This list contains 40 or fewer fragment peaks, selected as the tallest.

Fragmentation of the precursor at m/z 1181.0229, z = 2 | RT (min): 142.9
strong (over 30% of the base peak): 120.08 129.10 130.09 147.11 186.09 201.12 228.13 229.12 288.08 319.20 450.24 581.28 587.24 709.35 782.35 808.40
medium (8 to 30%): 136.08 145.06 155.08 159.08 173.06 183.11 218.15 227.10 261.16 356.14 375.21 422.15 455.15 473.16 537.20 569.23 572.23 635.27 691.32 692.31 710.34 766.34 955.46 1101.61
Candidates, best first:
1) ADIDGDGQVNYEEFVQMMTAK [high]
Calculated monoisotopic mass: 2360.0301 Da
Intensity explained: 76%
Measured neutral mass: 2360.031 Da
Residues the ladder does not order: A1-D6, G7-E13
Marked peaks: 147.11 (y1); 218.15 (y2); 319.20 (y3); 450.24 (y4); 581.28 (y5); 709.35 (y6); 808.40 (y7); 955.46 (y8); 587.24 (b6); 129.10 (y1-H2O); 130.09 (y1-NH3); 201.12 (y2-NH3); 691.32 (y6-H2O); 692.31 (y6-NH3); 569.23 (b6-H2O); 159.08 (a2); 145.06 (int(DG-CO)); 173.06 (int(DG)); 186.09 (int(GQ)); 228.13 (int(QV)); 229.12 (int(DI)); 288.08 (int(DGD)); 422.15 (int(YEE)); 120.08 (Imm-F); 136.08 (Imm-Y)

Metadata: Sample origin: Homo sapiens. The sample: strain: primary fibroblasts; material: cell pellet; genotype: wild type; time: 0 days of labeling; growth state: confluent quiescent. Fragmentation: HCD.